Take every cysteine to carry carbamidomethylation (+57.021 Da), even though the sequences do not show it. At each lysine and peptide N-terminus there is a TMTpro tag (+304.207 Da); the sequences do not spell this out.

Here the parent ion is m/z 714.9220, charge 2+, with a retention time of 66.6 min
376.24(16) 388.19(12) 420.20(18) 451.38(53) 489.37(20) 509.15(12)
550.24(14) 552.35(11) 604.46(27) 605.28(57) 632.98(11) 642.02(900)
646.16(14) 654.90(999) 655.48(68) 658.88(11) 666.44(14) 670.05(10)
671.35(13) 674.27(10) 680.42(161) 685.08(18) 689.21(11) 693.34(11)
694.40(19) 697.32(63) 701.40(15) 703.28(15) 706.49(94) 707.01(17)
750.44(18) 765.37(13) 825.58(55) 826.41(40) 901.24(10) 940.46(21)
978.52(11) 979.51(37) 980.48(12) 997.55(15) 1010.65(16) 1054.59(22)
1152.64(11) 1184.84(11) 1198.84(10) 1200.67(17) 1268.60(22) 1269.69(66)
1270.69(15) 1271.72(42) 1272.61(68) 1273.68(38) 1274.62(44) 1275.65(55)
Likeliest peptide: ALDCLTK - favoured, 80%; alternatively ALDCITK - outside chance, 5%
Peak annotations (best match): 825.58 is y(4), 451.38 is y(1), 604.46 is b(3), 940.46 is y(5)

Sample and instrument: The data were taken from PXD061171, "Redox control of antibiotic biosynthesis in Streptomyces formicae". Species sampled: Streptomyces formicae. Protein cleavage by trypsin. Acquisition: CID on Orbitrap Eclipse. The fragment scans are low resolution (about ±0.5 m/z).